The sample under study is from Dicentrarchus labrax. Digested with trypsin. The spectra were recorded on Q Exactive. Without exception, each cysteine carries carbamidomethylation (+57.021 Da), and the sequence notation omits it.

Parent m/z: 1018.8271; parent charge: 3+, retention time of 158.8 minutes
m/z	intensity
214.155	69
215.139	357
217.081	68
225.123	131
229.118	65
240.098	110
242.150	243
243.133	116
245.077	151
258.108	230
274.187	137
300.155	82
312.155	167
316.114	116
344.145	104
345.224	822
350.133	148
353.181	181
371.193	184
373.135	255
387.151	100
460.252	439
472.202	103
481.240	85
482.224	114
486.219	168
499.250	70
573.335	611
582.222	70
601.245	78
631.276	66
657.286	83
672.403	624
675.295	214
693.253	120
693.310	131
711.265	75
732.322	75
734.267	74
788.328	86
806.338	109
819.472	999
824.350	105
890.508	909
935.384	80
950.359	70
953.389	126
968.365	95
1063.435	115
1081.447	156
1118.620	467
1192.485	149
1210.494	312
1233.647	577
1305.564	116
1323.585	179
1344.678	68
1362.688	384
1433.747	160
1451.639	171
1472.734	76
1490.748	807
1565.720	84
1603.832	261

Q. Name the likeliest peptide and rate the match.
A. EISFDTMEQELQIGAEDVEAFVIDAVR (prob. 99%)

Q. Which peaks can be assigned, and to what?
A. 214.155 (internal-LQ-CO); 215.139 (a2+); 217.081 (internal-DT); 225.123 (b2-H2O+); 229.118 (internal-VE); 240.098 (internal-EQ-H2O); 242.150 (internal-LQ); 243.133 (b2+); 245.077 (internal-ED); 258.108 (internal-EQ); 274.187 (y2+); 300.155 (internal-VEA); 312.155 (b3-H2O+); 316.114 (internal-AED); 344.145 (internal-EDV); 345.224 (y3+); 350.133 (internal-SFD); 353.181 (internal-QEL-H2O); 371.193 (internal-QEL); 373.135 (internal-GAED); 387.151 (internal-EQE); 460.252 (y4+); 499.250 (internal-QELQ); 573.335 (y5+); 672.403 (y6+); 675.295 (b6-H2O+); 693.310 (b6+); 806.338 (b7-H2O+); 819.472 (y7+); 824.350 (b7+); 890.508 (y8+); 935.384 (b8-H2O+); 953.389 (b8+); 1063.435 (b9-H2O+); 1081.447 (b9+); 1118.620 (y10+); 1192.485 (b10-H2O+); 1210.494 (b10+); 1233.647 (y11+); 1305.564 (b11-H2O+); 1323.585 (b11+); 1344.678 (y12-H2O+); 1362.688 (y12+); 1451.639 (b12+); 1472.734 (y14-H2O+); 1490.748 (y14+); 1603.832 (y15+)

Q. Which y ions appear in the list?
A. y2, y3, y4, y5, y6, y7, y8, y10, y11, y12, y14 and y15.